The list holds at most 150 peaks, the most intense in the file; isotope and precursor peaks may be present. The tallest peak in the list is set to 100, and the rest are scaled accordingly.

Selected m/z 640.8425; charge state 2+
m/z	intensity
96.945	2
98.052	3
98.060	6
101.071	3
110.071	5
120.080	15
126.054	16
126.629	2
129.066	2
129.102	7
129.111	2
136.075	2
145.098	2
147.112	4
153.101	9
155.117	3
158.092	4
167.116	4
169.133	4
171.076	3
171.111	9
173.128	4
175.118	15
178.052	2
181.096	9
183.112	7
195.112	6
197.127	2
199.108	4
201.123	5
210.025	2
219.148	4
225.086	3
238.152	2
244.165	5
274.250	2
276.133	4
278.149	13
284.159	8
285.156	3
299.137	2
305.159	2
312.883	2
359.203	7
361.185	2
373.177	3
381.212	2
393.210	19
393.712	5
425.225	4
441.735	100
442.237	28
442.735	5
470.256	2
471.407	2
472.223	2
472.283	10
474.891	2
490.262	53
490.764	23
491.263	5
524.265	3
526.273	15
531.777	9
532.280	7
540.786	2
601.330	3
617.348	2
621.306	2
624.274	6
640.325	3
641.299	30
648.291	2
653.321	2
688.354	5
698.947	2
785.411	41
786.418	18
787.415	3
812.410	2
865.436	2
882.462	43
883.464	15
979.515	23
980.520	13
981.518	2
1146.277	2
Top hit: LSTPPPSELPSR
How sure: 0.99
Mods: none | Chemical formula: C56H93N15O19 | Calculated mass: 1279.6772 Da | Precursor mass error: -5.3 ppm | Explained intensity: 70% | Backbone bonds with an ion: 9 of 11 | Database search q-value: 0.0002 | Species: Nitrospira moscoviensis | Precursor neutral mass: 1279.670 Da | Order not shown by the fragments: L1-S2, P10-S11
Fragment annotation:
ion	m/z
y8^2	441.735
y9^2	490.262
y8	882.462
y7	785.411
y8^2 iso1	442.237
y9	979.515
y9^2 iso1	490.764
y7^2	393.210
y7 iso1	786.418
y8 iso1	883.464
y1	175.118
y9 iso1	980.520
y4	472.283
internal TP-28	171.111
y10-18^2	531.777
internal TP-18	181.096
b3-18	284.159
y10-18^2 iso1	532.280
y3	359.203
b2-18	183.112
internal PP	195.112
y8^2 iso2	442.735
b2	201.123
y9^2 iso2	491.263
y7^2 iso1	393.712
y6	688.354
internal TP	199.108
a2	173.128
internal PP-28	167.116
y1-17	158.092
y5	601.330
y7 iso2	787.415
internal PPSEL	524.265
y10^2	540.786
b4-18	381.212
y8-17	865.436
y9 iso2	981.518
imm R	129.111

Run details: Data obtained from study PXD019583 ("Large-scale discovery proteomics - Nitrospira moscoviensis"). The sample analysed here came from Nitrospira moscoviensis. Recorded for this sample: run type: fraction series; strain: M-1; genome: NZ_CP011801.1; material: cells; medium: NOB mineral salts medium with nitrite; setting: membrane bioreactor, steady state; extract: soluble protein fraction, high pH reversed-phase fractionated; fraction: high pH fraction 3. enzyme=trypsin. MS instrument: Q Exactive.